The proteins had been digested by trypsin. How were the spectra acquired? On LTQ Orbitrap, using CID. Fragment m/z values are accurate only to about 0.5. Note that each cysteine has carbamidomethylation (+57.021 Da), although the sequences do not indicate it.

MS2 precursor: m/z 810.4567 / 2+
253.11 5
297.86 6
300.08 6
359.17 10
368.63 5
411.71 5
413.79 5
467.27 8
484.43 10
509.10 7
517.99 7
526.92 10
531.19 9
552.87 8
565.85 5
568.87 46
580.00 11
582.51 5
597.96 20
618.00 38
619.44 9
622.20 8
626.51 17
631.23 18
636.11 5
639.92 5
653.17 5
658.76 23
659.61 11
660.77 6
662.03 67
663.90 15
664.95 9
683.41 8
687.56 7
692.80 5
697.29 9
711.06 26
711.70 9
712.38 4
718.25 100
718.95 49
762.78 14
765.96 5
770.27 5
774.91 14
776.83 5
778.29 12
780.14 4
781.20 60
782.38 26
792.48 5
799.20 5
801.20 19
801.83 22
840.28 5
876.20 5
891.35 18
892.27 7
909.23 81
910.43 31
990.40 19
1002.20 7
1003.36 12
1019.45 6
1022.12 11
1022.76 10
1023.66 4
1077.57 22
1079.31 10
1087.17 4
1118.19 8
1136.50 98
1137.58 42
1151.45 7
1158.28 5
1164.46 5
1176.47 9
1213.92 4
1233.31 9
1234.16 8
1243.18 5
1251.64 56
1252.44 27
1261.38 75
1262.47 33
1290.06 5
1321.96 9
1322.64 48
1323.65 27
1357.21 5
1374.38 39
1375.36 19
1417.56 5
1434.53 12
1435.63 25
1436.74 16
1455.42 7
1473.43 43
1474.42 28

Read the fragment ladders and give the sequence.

Precursor at m/z 810.4567 and 2+, hence neutral mass 1618.899 Da.

y series, reading in from the C-terminus, initial value water plus a proton (19.018):
y? 359.17: +340.15 = a gap (residues unknown)
y? 531.19: +172.02 = possibly A + T, or D + G
y? 618.00: +86.81 = S
y? 781.20: +163.20 = Y
y? 909.23: +128.03 = K/Q
y? 1022.12: +112.89 = L/I
y? 1079.31: +57.19 = G
y? 1136.50: +57.19 = G
y? 1251.64: +115.14 = D
y? 1322.64: +71.00 = A
y? 1435.63: +112.99 = L/I
Delta (MH+ - last y): 184.28 = possibly A + L/I, or P + S

With a proton (1.007) as the starting point, the b ladder from the N-terminus reads:
b? 297.86: +296.85 = possibly C(+57.02) + H
b? 597.96: +300.10 = possibly H + Y, or N + W
b? 711.06: +113.10 = L/I
b? 1002.20: +291.14 = possibly C(+57.02) + M, or K/Q + Y
b? 1261.38: +259.18 = possibly C(+57.02) + V, or K/Q + M
b? 1374.38: +113.00 = L/I
b? 1473.43: +99.05 = V
Between the last b ion and the whole peptide (MH+ - H2O): 128.47 = K/Q

Sequence with mass gaps: [gap 184.28]LADGGL(K/Q)YS[gap 172.02]LV(K/Q). I and L are not distinguished.

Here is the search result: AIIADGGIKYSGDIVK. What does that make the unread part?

184.28 Da is AI, whose residues add up to 184.121.
172.02 Da is GD, whose residues add up to 172.048.
Its calculated mass is 1618.893 Da, and the precursor gives 1618.899.

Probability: 0.99
Peak labels: 297.86 -> b3 | 359.17 -> y3 | 531.19 -> y5 | 568.87 -> y11++ | 580.00 -> b7-H2O | 597.96 -> b7 | 618.00 -> y6 | 631.23 -> b13++ | 662.03 -> y13++ | 711.06 -> b8 | 718.25 -> y14++ | 774.91 -> y15++ | 781.20 -> y7 | 782.38 -> y7 iso1 | 801.20 -> p-H2O++ | 891.35 -> y8-H2O | 909.23 -> y8 | 1002.20 -> b10 | 1022.12 -> y9 | 1079.31 -> y10 | 1136.50 -> y11 | 1137.58 -> y11 iso1 | 1233.31 -> y12-H2O or a13 | 1251.64 -> y12 | 1252.44 -> y12 iso1 | 1261.38 -> b13 | 1262.47 -> b13 iso1 | 1322.64 -> y13 | 1323.65 -> y13 iso1 | 1374.38 -> b14 | 1375.36 -> b14 iso1 | 1417.56 -> y14-H2O | 1435.63 -> y14 | 1436.74 -> y14 iso1 | 1455.42 -> b15-H2O | 1473.43 -> b15 | 1474.42 -> b15 iso1